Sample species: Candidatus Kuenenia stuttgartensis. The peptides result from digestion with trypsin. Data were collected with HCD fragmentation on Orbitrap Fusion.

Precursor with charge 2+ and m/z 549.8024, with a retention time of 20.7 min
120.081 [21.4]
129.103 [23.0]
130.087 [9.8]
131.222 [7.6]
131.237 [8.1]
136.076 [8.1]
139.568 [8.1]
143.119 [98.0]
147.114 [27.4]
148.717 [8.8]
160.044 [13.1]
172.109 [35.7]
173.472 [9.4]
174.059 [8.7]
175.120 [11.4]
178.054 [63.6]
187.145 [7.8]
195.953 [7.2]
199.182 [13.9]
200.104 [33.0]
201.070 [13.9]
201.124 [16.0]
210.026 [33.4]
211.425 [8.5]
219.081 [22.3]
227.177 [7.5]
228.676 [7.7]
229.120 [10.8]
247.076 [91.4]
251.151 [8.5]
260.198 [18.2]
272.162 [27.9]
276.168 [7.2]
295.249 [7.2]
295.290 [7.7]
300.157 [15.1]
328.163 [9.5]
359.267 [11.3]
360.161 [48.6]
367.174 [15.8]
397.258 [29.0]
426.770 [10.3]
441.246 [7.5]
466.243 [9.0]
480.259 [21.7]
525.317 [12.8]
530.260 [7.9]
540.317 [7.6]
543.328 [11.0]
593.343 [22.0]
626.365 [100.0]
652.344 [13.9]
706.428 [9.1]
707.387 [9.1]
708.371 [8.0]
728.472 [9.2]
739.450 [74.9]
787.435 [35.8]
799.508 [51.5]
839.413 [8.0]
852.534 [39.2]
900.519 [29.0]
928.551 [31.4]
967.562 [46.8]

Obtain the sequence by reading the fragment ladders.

In neutral form, the 2+ precursor at m/z 549.8024 has a mass of 1097.590 Da.

y ladder, starting at 19.018 for water plus a proton, read from the C-terminus:
y1 147.114: +128.096 = K
y2 260.198: +113.084 = L/I
y3 397.258: +137.060 = H
y4 525.317: +128.059 = Q
y5 626.365: +101.048 = T
y6 739.450: +113.085 = L/I
y7 852.534: +113.084 = L/I
y8 967.562: +115.028 = D
Delta mass, final y ion to intact peptide (MH+): 131.04 = M

b series, N-terminal residue first, counted from a proton (1.007):
b2 247.076: +246.069 = a gap, perhaps D + M
b3 360.161: +113.085 = L/I
b? 839.413: +479.252 = an open gap
The whole peptide (MH+ - H2O) lies 241.17 above the last b ion, matching a gap, perhaps K + L/I

Sequence matched: MDLLTQHIK (theoretical mass 1097.590 Da). The ladders do not distinguish L from I.

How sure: 0.99
Annotation: 147.114: y1 | 260.198: y2 | 397.258: y3 | 525.317: y4 | 626.365: y5 | 739.450: y6 | 852.534: y7 | 426.770: y7^2 | 967.562: y8 | 247.076: b2 | 360.161: b3 | 839.413: b7 | 129.103: y1-H2O | 130.087: y1-NH3 | 219.081: a2 | 367.174: int TQH | 480.259: int LTQH